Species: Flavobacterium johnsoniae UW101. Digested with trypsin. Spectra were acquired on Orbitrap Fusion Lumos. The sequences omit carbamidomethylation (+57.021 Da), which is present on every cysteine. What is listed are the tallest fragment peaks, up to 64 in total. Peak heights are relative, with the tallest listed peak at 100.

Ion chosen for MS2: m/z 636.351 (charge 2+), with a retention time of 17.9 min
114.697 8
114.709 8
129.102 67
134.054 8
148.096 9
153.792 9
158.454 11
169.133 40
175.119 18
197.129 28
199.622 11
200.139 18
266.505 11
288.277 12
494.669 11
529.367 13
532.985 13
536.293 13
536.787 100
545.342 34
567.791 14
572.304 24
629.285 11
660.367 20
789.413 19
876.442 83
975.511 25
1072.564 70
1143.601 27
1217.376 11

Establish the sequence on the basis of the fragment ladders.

The neutral mass is 1270.687 Da for the 2+ precursor at m/z 636.351.

The y-ion series, read from the C-terminus, with a start of 19.018 (water plus a proton):
y1 175.119: +156.101 = R
y? 545.342: +370.223 = an unassigned stretch
y? 660.367: +115.025 = a mass that would fit D
y? 789.413: +129.046 = E
y? 876.442: +87.029 = S
y? 975.511: +99.069 = V
y? 1072.564: +97.053 = P
y? 1143.601: +71.037 = A
Last y -> MH+ (whole peptide): 128.09 = K

Result: KAPVSE[115.025 Da][370.223 Da]R, incomplete where a mass is shown.

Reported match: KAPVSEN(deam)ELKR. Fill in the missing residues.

N(deam) accounts for the 115.025 gap (calc. 115.027).
ELK accounts for the 370.223 gap (calc. 370.222).
The whole peptide comes to 1270.688 Da, against 1270.687 measured.

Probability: 99%
Fragment annotation:
169.133	internal PV-CO
175.119	y(1)
197.129	internal PV
200.139	b(2)
536.787	y(9)²⁺
545.342	y(4)
572.304	y(10)²⁺
660.367	y(5)
789.413	y(6)
876.442	y(7)
975.511	y(8)
1072.564	y(9)
1143.601	y(10)